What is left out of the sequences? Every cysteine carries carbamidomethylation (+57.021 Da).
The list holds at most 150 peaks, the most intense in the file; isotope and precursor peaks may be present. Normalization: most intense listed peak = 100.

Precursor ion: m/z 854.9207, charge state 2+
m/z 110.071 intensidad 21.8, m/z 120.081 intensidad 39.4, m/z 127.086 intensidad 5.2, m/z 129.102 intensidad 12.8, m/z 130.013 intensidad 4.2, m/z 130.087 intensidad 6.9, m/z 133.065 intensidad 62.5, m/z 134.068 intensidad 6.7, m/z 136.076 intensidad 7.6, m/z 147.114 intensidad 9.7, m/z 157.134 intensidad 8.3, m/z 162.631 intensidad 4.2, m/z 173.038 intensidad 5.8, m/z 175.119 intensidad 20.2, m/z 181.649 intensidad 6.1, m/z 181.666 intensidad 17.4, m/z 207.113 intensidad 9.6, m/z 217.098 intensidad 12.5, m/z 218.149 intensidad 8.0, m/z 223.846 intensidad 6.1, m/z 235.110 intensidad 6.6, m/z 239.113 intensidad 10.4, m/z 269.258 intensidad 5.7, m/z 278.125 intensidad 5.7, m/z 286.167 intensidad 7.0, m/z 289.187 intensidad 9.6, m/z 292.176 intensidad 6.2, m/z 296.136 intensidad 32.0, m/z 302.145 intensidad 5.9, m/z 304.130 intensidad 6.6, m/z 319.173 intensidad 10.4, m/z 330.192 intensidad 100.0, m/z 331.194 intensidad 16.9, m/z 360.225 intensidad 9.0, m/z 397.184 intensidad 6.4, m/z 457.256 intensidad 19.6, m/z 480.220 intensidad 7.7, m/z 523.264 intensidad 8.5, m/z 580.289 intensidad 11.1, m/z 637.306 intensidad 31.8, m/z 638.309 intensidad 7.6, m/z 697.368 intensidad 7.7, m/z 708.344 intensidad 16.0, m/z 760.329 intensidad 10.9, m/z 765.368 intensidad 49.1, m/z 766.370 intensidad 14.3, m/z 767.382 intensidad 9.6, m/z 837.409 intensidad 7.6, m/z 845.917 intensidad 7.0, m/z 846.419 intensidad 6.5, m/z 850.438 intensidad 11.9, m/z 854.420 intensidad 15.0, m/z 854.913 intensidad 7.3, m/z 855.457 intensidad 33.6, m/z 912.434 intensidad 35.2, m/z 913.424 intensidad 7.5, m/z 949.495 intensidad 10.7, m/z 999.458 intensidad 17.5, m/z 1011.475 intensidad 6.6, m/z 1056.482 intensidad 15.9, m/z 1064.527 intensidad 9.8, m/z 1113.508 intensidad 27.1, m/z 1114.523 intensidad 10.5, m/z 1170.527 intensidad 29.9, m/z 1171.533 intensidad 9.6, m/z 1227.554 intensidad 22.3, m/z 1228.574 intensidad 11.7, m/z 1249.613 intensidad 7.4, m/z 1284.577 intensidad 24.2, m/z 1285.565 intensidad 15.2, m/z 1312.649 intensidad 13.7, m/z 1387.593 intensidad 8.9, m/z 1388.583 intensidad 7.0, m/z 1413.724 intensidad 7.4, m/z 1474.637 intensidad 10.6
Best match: TGHTTFDVGFANTAAAK [99%]
Molecular formula: C75H113N21O25 | Error: +3.0 ppm | Cleavages seen: 9 of 16 | Source protein: Citrate synthase 1 (gltA2, P9WPD5) | Location: 40-56 | Order not shown by the fragments: T1-H3, T5-F6, G9-T13
Ions assigned:
* 110.071 = imm H
* 120.081 = imm F
* 129.102 = y1-H2O+
* 130.087 = y1-NH3+
* 147.114 = y1+
* 218.149 = y2+
* 278.125 = b3-H2O+
* 289.187 = y3+
* 296.136 = b3+
* 360.225 = y4+
* 397.184 = b4+
* 480.220 = b5-H2O+
* 760.329 = b7+
* 845.917 = prec-H2O++
* 846.419 = prec-H2O++ M+1
* 850.438 = y9+
* 854.913 = prec++
* 949.495 = y10+
* 1064.527 = y11+
* 1312.649 = y13+
* 1413.724 = y14+
* 1474.637 = b15-NH3+

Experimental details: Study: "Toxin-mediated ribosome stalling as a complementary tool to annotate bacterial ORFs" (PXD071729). Organism(s): Mycobacterium tuberculosis H37Rv. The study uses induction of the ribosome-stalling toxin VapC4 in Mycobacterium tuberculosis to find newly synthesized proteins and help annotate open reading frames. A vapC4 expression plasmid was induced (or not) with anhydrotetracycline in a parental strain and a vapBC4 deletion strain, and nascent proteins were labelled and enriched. Enzyme used for proteolysis: trypsin. Spectra from Orbitrap Eclipse.